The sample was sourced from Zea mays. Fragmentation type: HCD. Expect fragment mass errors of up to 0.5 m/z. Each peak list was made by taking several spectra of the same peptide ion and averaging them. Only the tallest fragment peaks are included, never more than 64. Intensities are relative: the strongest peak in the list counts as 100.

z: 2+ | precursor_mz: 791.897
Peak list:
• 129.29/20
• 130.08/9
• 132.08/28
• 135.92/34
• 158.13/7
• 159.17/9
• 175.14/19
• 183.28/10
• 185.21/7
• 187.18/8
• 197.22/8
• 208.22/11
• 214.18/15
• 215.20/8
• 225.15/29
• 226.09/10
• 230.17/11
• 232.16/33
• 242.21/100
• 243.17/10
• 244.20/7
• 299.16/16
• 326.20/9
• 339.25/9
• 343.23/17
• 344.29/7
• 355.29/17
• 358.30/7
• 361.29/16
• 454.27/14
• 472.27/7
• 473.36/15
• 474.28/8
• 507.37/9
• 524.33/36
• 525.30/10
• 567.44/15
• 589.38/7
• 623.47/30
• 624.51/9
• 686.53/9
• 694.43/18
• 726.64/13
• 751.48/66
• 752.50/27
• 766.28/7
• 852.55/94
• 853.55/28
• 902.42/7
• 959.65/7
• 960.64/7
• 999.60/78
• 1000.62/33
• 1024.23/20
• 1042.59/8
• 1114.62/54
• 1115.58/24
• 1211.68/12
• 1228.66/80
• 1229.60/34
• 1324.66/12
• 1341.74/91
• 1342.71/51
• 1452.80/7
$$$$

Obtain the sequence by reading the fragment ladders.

In neutral form, the 2+ precursor at m/z 791.897 has a mass of 1581.779 Da.

y ladder from the C-terminus, baseline water + proton = 19.018:
y1 175.14: +156.12 = R
y2 232.16: +57.02 = G
y3 361.29: +129.13 = E
y4 524.33: +163.04 = Y
y5 623.47: +99.14 = V
y6 694.43: +70.96 = A
y7 751.48: +57.05 = G
y8 852.55: +101.07 = T
y9 999.60: +147.05 = F
y10 1114.62: +115.02 = D
y11 1228.66: +114.04 = N
y12 1341.74: +113.08 = L/I
Intact peptide (MH+) less the final y ion: 241.05 = perhaps K/Q + L/I (order unknown)

b ions, from the N-terminus, starting at a proton (1.007):
b2 242.21: +241.20 = perhaps K/Q + L/I (order unknown)
b3 355.29: +113.08 = L/I
b(n) 960.64: +605.35 = a gap of unknown composition

From these steps alone: <gap 241.20>LNDFTGAVYEGR. L = Leu or Ile.

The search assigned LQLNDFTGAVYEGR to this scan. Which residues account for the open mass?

LQ weighs 241.143, for the gap of 241.20.
Calculated mass 1581.779 Da; observed 1581.779 Da.

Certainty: 0.99
Assigned peaks: 158.13 is y1-NH3; 175.14 is y1; 214.18 is y2-H2O or a2; 225.15 is b2-NH3; 232.16 is y2; 242.21 is b2; 343.23 is y3-H2O; 355.29 is b3; 361.29 is y3; 507.37 is y4-NH3; 524.33 is y4; 525.30 is y4+i; 567.44 is b5-NH3; 623.47 is y5; 624.51 is y5+i; 694.43 is y6; 726.64 is y13-H2O^2; 751.48 is y7; 752.50 is y7+i; 852.55 is y8; 853.55 is y8+i; 960.64 is b9; 999.60 is y9; 1000.62 is y9+i; 1042.59 is b10-NH3; 1114.62 is y10; 1115.58 is y10+i; 1211.68 is y11-NH3; 1228.66 is y11; 1229.60 is y11+i; 1324.66 is y12-NH3; 1341.74 is y12; 1342.71 is y12+i; 1452.80 is y13-NH3